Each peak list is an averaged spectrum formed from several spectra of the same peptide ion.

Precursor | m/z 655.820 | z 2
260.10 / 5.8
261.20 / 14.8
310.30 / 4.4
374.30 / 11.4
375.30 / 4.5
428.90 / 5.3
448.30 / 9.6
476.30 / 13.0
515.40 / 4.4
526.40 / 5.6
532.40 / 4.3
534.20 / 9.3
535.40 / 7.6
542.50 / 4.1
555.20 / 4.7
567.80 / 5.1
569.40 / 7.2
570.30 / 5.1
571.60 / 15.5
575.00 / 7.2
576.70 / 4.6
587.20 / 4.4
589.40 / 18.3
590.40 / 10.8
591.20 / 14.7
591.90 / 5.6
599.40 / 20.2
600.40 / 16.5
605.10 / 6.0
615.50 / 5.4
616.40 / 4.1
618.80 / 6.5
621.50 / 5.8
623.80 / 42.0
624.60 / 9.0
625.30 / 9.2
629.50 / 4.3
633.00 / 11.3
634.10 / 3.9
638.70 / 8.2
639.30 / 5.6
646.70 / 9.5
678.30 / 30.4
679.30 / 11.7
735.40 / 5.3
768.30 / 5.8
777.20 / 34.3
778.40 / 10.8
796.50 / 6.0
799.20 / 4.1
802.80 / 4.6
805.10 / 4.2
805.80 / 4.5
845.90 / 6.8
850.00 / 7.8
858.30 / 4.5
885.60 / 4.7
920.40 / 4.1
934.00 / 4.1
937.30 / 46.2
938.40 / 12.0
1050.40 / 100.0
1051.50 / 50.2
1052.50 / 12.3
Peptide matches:
1) IM(+15.99)LC(+57.02)VSDTIDK (98%)
Modified residues: oxidation on M2 and carbamidomethylation on C4; Chemical formula: C54H95N13O20S2; Matched intensity: 53%; Bond coverage: 7 of 10
Peak labels:
y9+: 1050.40
y9+ isotope: 1051.50
y8+: 937.30
y7+: 777.20
y6+: 678.30
y10++: 599.40
b2+: 261.20
y5+: 591.20
y4+: 476.30
y8+ isotope: 938.40
y6+ isotope: 679.30
b3+: 374.30
b5+: 633.00
precursor-H2O++: 646.70
b4+: 534.20
y8-NH3+: 920.40
b5+ isotope: 634.10

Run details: Sample source (organism): Escherichia coli. Fragmentation type: CID. Fragments were measured at unit resolution, so match them within 0.5 m/z.